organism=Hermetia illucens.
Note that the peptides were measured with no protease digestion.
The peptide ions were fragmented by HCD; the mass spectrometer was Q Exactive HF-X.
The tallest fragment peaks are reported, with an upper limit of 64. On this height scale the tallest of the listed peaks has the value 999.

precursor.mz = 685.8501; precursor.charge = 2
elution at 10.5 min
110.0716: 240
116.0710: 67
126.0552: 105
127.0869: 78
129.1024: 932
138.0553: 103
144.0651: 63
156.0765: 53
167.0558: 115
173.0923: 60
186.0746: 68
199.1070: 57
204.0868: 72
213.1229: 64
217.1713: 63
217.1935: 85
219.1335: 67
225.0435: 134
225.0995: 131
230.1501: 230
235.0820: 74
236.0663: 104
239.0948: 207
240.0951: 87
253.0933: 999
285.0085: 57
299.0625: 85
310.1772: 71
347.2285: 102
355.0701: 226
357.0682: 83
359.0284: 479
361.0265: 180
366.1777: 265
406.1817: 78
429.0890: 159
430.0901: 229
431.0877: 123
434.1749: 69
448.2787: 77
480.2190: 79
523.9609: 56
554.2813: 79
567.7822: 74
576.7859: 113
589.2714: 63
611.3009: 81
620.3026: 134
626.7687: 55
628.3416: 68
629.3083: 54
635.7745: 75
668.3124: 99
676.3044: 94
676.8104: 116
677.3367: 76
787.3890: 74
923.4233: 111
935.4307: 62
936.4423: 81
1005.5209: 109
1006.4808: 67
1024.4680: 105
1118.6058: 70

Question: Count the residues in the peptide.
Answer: Residue count: 12.

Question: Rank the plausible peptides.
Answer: DHINKDAETKSL
Assignment confidence: 99%

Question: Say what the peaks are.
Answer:
ion	m/z
y2	219.1335
y3	347.2285
y4	448.2787
y9	1005.5209
y10	1118.6058
y11++	628.3416
b2	253.0933
b3	366.1777
b4	480.2190
b8	923.4233
b9	1024.4680
b10++	576.7859
b11++	620.3026
b2-H2O	235.0820
b10-H2O++	567.7822
b11-H2O++	611.3009
a2	225.0995
p-NH3++	677.3367
imm. H	110.0716

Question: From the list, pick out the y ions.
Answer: y2, y3, y4, y9, y10 and y11.

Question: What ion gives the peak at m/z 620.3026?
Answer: That's b11++ at m/z 620.3026, in other words the first 11 residues (DHINKDAETKS), charge 2+.